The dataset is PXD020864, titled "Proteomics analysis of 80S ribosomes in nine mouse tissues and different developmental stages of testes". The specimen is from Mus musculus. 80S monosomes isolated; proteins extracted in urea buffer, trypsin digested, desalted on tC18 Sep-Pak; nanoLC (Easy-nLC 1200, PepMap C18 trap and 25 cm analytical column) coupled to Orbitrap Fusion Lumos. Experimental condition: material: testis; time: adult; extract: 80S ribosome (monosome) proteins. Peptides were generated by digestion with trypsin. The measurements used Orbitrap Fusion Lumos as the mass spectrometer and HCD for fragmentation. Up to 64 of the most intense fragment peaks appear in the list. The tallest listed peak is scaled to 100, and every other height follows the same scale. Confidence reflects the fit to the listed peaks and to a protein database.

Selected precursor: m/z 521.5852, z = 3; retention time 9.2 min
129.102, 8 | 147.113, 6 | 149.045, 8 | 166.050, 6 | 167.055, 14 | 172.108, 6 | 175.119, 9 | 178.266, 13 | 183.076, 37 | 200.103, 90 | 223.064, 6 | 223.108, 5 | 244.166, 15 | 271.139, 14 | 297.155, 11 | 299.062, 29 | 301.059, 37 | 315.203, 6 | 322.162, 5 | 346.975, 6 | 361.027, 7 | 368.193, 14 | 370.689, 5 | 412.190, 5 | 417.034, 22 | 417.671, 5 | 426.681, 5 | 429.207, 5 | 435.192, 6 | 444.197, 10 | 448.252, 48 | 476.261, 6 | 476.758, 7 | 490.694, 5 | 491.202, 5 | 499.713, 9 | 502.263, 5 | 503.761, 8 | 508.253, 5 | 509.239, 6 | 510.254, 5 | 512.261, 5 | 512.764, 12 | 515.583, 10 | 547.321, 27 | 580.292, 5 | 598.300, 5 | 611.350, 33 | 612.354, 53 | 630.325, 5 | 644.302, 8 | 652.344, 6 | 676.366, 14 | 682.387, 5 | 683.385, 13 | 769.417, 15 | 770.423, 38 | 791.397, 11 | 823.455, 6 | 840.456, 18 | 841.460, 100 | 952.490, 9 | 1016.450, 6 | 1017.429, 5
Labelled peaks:
y3-H2O^2+ 172.108
y1 175.119
b7-H2O^2+ 435.192
b7^2+ 444.197
y4 448.252
b8-H2O^2+ 499.713
precursor-H2O^3+ 515.583
y5 547.321
b5 644.302
y6 676.366
y7 791.397
Peptide: EKRDDQDEVSSVR, 99%
Chemical formula: C61H103N21O27
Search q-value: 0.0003
From protein: La ribonucleoprotein 1B (Larp1b, F6U5V1)
Location: 332-344
Protein's organism: Mus musculus
Measured neutral mass: 1561.734 Da
Likely also present: AQASAPAQAPK/2 at m/z 520.28, with y1 147.113, b2 200.103, y2 244.166, b3 271.139, y3 315.203, b5 429.207, y6 611.350, y7 682.387, y9 840.456